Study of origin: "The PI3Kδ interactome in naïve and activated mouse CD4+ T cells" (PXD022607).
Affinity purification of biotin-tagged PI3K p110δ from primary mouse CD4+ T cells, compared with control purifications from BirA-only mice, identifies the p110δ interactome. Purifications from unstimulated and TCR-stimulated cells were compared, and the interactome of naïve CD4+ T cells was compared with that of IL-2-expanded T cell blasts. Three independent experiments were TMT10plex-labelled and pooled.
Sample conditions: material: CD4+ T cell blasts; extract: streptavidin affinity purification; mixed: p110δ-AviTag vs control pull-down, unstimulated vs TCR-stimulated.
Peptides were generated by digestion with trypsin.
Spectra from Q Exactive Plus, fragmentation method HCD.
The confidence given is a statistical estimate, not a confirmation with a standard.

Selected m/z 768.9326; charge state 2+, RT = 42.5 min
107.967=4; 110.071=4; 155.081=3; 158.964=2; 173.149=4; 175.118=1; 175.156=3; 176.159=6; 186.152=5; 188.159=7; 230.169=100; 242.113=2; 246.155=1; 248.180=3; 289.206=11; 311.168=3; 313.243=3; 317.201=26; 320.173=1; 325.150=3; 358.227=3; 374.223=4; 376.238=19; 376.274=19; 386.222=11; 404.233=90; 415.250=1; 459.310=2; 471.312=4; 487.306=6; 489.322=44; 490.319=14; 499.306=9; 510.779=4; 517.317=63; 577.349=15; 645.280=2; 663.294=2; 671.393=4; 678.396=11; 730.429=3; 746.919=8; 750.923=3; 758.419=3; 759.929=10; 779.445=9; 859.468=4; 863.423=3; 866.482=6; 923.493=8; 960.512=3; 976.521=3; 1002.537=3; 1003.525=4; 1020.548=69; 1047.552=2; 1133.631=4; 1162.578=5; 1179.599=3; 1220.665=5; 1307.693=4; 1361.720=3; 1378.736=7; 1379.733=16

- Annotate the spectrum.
  376.274 y(1) +K[+229.1629]; 490.319 y(2) +N; 577.349 y(3) +S; 678.396 y(4) +T; 779.445 y(5) +T; 866.482 y(6) +S; 923.493 y(7) +G; 1020.548 y(8) +P; 510.779 y(8)²⁺; 1133.631 y(9) +L; 1220.665 y(10) +S; 317.201 b(1) +[+229.1629]-S; 404.233 b(2) +S; 517.317 b(3) +L; 671.393 b(5) +PG; 758.419 b(6) +S; 859.468 b(7) +T; 960.512 b(8) +T; 1047.552 b(9) +S; 1002.537 y(8)-H2O; 1003.525 y(8)-NH3; 386.222 b(2)-H2O; 499.306 b(3)-H2O; 289.206 a(1); 376.238 a(2); 489.322 a(3); 730.429 a(6); 759.929 parent-H2O²⁺; 155.081 int. PG; 242.113 int. PGS; 230.169 tag ion

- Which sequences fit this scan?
    [+229.1629]-SSLPGSTTSNK[+229.1629]	99%

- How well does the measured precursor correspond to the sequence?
  From the calculated m/z, 768.9353, an error of -3.5 ppm follows.

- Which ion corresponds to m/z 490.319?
  m/z 490.319 is due to y(2), that is, the last 2 residues (NK), charge 1+.

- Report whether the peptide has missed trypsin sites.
  None.